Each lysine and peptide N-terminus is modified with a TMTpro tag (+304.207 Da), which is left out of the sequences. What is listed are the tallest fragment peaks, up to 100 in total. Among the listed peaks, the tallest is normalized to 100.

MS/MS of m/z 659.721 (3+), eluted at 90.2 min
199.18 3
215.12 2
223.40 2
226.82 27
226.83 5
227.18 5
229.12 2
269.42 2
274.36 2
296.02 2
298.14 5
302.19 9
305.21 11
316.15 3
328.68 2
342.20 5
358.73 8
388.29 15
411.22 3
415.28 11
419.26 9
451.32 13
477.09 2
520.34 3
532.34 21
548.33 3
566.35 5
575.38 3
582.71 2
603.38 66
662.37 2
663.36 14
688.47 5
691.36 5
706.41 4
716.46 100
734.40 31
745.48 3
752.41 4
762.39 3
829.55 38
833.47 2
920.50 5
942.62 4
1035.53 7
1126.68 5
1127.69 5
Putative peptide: NLALLLDSVAN(-nh3)DK [more likely than not]
What each peak is: 199.18 = int(LL-CO), 227.18 = int(LL), 229.12 = int(LD), 298.14 = int(LDS-H2O), 305.21 = cleaved tag, 316.15 = int(LDS), 342.20 = int(LLD), 419.26 = b1, 451.32 = y1, 532.34 = b2, 548.33 = y2-H2O, 566.35 = y2, 575.38 = a3, 603.38 = b3, 663.36 = y3, 688.47 = a4, 716.46 = b4, 734.40 = y4, 829.55 = b5, 833.47 = y5, 920.50 = y6, 942.62 = b6, 1035.53 = y7, 1126.68 = b8-H2O, 1127.69 = b8-H2O+i

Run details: Proteins were proteolysed with trypsin. Instrument = Orbitrap Fusion Lumos.